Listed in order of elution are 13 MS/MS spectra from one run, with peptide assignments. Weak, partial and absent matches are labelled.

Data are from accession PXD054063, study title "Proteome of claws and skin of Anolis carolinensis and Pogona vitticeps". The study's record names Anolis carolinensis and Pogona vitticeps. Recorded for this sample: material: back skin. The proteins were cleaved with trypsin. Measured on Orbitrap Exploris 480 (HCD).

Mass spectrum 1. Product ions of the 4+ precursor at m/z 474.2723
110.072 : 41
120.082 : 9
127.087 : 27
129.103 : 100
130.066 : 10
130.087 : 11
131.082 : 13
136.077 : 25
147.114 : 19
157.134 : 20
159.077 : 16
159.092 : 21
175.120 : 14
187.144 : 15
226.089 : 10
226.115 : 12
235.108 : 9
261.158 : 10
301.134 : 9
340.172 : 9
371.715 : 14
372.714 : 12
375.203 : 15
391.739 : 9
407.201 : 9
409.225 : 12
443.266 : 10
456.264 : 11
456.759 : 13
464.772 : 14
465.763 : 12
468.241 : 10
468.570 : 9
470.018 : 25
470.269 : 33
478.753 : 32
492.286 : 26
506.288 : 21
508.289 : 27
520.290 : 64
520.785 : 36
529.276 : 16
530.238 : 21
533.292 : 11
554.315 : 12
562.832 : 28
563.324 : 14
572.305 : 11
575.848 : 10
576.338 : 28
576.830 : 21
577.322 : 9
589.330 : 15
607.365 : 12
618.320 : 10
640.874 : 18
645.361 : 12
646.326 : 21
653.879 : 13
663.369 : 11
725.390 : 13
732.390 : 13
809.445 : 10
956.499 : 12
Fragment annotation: no ion series assigned
Proposed peptide: unidentified
Neutral mass: 1893.060 Da

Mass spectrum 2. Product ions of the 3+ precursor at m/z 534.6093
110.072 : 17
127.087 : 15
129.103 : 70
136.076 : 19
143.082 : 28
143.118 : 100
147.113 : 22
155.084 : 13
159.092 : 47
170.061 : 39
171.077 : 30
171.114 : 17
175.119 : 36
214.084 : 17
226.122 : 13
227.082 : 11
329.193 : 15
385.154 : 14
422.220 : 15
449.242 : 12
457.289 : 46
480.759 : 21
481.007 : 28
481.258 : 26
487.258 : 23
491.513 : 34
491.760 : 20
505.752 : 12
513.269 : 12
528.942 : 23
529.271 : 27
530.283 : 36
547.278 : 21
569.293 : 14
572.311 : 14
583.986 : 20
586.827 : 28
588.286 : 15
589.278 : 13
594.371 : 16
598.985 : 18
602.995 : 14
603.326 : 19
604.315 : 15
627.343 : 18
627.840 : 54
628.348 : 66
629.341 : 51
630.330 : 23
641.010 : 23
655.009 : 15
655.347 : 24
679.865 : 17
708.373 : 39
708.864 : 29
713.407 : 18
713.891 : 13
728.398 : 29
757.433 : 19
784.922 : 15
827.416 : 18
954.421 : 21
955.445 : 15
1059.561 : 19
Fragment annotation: 175.119: y1, 594.371: y4, 757.433: y5, 1059.561: y8, 530.283: y8 2+, 586.827: y9 2+, 679.865: y11 2+, 708.373: y12 2+, 528.942: parent-NH3 3+, 136.076: Y immonium, 159.092: W immonium, 529.271: parent-NH3 3+ isotope
Proposed peptide: WGGELSSQYKYKR 0.98
Neutral mass: 1600.806 Da; Residues whose order the peaks leave open: G3-E4, S6-Q8, K10-K12

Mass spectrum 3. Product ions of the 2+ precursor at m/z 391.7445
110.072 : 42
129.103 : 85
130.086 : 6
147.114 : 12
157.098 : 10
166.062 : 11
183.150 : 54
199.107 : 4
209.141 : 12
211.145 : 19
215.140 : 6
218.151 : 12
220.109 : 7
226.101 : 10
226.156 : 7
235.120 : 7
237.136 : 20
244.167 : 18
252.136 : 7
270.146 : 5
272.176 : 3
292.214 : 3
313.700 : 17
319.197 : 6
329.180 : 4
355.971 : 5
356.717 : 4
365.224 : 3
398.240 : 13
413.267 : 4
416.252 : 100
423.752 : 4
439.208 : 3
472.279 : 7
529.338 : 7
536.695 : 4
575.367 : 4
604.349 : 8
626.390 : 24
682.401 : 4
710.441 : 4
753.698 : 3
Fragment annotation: 147.114: y1, 218.151: y2, 319.197: y3, 416.252: y4, 529.338: y5, 626.390: y6, 313.700: y6 2+, 157.098: b2, 130.086: y1-NH3, 398.240: y4-H2O, 129.103: a2, 226.156: a3, 183.150: int(PI-CO), 199.107: int(PT), 211.145: int(PI), 252.136: int(PTA-H2O), 270.146: int(PTA)
Proposed peptide: GVPIPTAK 0.98
Protein: Titin (TTN, A0ABM5EUM0); Protein positions: 19611-19618; Organism: Pogona vitticeps; Neutral mass: 781.474 Da; Residues whose order the peaks leave open: G1-V2

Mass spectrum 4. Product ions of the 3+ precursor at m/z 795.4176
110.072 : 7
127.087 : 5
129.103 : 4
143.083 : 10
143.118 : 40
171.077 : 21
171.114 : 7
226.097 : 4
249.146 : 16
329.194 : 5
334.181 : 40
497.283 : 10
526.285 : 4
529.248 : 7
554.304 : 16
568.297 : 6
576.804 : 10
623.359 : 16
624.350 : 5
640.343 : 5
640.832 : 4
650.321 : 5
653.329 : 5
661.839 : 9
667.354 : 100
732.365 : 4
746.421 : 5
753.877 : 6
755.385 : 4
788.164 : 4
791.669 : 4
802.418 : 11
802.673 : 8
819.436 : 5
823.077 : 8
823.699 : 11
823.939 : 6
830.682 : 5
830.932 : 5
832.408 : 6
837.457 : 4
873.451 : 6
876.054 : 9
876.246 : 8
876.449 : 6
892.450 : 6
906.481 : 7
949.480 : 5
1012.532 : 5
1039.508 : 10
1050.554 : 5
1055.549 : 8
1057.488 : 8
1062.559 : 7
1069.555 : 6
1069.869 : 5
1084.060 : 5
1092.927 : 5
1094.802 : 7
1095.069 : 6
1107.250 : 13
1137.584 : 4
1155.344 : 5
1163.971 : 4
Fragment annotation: 823.939: y14 2+, 623.359: b6, 1137.584: b11, 129.103: y1-H2O, 892.450: b9-H2O, 110.072: H immonium
Proposed peptide: AILSHTDATNIHLQDAFFLEK 0.55
Neutral mass: 2383.231 Da

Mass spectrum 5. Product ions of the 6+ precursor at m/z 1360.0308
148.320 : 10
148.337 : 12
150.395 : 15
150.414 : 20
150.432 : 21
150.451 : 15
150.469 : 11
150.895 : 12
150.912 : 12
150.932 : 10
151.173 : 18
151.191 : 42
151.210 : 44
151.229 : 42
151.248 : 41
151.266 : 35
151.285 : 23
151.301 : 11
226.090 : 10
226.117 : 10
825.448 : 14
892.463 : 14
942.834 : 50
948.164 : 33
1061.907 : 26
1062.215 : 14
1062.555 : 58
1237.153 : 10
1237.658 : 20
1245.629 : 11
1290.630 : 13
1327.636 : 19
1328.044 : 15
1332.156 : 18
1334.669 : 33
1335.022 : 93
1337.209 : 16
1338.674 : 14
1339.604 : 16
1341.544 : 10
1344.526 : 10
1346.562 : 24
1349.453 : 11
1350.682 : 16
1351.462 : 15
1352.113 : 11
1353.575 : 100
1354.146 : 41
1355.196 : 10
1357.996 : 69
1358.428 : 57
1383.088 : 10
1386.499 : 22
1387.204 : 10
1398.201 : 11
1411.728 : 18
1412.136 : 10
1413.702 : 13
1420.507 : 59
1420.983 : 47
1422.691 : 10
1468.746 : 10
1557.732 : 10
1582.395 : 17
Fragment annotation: no ion series assigned
Proposed peptide: no confident match
Neutral mass: 8154.141 Da

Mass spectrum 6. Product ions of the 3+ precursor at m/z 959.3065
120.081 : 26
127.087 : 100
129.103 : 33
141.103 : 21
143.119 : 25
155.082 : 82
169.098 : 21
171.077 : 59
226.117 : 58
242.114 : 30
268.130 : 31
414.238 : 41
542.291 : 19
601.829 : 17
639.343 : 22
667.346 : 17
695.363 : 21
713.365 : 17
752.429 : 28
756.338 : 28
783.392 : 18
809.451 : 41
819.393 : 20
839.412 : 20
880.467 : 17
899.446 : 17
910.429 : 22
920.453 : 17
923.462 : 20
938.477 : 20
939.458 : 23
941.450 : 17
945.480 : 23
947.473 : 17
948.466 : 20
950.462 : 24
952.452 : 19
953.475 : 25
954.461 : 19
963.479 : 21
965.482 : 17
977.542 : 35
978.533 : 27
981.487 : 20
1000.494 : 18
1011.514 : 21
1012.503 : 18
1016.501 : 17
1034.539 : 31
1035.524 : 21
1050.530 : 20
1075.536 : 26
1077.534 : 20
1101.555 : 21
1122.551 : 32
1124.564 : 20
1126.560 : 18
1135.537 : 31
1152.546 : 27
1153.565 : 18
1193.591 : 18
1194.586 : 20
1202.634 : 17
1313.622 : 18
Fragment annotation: no ion series assigned
Proposed peptide: no peptide assigned
Neutral mass: 2874.898 Da

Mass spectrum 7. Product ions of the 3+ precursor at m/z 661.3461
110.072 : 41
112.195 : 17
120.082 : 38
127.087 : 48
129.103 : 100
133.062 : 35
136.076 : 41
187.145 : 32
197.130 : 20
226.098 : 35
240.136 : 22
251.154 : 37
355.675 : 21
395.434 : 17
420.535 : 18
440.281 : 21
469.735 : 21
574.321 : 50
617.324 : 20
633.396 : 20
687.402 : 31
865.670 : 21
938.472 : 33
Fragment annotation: 133.062: y1, 574.321: y5, 687.402: y6, 251.154: b2, 938.472: b8, 469.735: b8 2+, 110.072: H immonium
Proposed peptide: IHKLDTDDLDEIEKIAN 0.90
Protein: RNA helicase (LOC110072622, A0A6J0SPK5); Protein positions: 463-479; Organism: Pogona vitticeps; Neutral mass: 1981.016 Da; Residues whose order the peaks leave open: I1-H2, K3-D8, L9-E11, E13-A16

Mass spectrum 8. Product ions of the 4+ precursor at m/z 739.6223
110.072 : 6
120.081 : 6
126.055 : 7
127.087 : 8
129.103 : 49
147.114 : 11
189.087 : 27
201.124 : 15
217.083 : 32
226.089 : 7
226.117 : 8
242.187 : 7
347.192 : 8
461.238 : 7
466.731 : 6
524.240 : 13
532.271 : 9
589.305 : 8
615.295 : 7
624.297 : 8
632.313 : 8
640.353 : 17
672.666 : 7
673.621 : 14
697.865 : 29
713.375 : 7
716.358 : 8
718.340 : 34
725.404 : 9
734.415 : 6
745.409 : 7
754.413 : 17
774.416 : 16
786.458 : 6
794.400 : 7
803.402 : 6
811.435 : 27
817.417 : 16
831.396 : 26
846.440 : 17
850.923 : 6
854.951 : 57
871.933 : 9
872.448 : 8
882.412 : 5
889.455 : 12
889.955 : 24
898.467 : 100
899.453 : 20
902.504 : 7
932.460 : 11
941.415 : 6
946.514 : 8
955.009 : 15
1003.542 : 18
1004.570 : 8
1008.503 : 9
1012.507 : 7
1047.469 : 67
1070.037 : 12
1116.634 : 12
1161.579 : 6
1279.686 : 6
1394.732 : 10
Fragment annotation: no ion series assigned
Proposed peptide: unknown
Neutral mass: 2954.460 Da

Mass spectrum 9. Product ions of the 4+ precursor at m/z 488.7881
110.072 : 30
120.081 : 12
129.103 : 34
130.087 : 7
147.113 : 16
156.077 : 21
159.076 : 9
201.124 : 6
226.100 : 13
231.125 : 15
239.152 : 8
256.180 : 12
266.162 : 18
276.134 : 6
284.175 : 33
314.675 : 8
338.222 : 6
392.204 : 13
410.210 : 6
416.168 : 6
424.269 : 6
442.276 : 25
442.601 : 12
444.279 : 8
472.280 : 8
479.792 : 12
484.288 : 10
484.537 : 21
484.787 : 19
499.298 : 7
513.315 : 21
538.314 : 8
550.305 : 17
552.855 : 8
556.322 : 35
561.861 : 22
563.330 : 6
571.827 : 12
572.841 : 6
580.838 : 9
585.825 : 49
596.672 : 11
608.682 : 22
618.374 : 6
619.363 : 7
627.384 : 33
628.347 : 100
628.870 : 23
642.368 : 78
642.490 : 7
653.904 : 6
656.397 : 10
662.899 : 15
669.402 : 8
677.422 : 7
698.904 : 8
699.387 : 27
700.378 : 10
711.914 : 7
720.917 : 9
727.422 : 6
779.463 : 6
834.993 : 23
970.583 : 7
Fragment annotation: 556.322: y5, 669.402: y6, 720.917: y13 2+, 608.682: y17 3+, 129.103: b2 2+, 585.825: b11 2+, 642.368: b12 2+, 698.904: b13 2+, 711.914: y13-H2O 2+, 484.288: parent-H2O 4+, 484.537: parent-NH3 4+, 484.787: parent-NH3 4+ isotope
Proposed peptide: KKPASIC(cam)QSIGLLPGNLR 0.50
Neutral mass: 1951.123 Da

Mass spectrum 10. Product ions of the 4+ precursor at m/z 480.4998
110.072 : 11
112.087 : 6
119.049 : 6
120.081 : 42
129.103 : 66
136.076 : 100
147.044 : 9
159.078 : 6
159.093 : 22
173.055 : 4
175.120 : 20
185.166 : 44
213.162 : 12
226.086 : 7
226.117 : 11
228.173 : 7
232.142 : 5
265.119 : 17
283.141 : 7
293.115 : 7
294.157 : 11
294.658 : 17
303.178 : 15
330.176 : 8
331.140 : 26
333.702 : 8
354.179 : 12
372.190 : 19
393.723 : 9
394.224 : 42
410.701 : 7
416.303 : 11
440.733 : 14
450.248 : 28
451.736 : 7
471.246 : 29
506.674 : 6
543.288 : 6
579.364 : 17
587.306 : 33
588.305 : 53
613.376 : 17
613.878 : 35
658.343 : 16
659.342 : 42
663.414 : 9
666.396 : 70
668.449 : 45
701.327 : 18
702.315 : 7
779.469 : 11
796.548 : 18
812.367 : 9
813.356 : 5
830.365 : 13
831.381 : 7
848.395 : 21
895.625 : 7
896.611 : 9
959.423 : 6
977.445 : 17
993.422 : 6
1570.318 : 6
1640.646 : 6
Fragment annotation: 175.120: y1, 416.303: y3, 579.364: y4, 666.396: y5, 333.702: y5 2+, 293.115: b2, 265.119: a2, 112.087: R-NH3 immonium, 120.081: F immonium, 136.076: Y immonium
Proposed peptide: YEGGREVSDFISYLKR 0.90
Protein: Protein disulfide-isomerase (PDIA3, A0A6J0TDZ9); Protein positions: 610-625; Organism: Pogona vitticeps; Neutral mass: 1917.970 Da; Residues whose order the peaks leave open: Y1-E2, G3-I11, L14-K15

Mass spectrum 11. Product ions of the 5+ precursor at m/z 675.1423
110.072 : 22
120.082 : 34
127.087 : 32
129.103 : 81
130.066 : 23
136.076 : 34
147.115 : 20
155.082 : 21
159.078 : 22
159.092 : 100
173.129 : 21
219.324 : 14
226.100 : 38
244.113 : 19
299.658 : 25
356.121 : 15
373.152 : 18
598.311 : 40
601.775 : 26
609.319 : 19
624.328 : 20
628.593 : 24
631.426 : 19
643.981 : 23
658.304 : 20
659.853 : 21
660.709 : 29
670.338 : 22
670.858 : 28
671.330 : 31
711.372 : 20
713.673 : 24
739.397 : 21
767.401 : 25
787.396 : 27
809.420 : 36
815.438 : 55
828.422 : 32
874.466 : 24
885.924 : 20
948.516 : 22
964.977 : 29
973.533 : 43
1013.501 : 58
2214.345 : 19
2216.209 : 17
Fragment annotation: no ion series assigned
Proposed peptide: no peptide assigned
Neutral mass: 3370.675 Da

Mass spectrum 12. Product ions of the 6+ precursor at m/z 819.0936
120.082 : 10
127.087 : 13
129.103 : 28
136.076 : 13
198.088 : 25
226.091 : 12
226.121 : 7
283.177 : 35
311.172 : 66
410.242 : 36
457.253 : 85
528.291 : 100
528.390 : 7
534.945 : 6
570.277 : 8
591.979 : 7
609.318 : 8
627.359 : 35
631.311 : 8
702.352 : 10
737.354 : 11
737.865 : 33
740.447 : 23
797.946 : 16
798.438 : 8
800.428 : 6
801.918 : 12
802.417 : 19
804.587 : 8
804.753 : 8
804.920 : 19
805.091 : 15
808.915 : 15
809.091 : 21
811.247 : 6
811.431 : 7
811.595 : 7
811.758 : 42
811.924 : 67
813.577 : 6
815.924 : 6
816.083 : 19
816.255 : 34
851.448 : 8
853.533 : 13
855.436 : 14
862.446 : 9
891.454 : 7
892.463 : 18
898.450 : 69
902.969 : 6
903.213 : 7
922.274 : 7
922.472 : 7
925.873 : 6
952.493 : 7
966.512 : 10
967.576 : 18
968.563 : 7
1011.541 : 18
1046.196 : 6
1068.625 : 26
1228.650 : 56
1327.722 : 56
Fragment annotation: no ion series assigned
Proposed peptide: not identified
Neutral mass: 4908.518 Da

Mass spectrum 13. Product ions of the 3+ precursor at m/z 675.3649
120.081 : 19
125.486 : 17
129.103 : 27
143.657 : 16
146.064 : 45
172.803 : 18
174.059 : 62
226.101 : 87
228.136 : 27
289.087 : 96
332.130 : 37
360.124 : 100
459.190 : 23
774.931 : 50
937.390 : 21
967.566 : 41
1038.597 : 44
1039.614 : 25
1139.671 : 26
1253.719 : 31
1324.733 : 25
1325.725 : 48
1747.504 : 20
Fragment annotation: 967.566: y8, 1038.597: y9, 1324.733: y12, 174.059: b1, 289.087: b2, 360.124: b3, 459.190: b4, 129.103: y1-H2O, 774.931: y14-NH3 2+, 146.064: a1, 332.130: a3, 228.136: int(VQ), 120.081: F immonium
Proposed peptide: (ac)-MDAVQIANTAFAVDIFKK 0.45 or (ac)-MDAVQIANTAFAVDLFKK 0.45
These differ only by I and L, which have the same mass.
Neutral mass: 2023.073 Da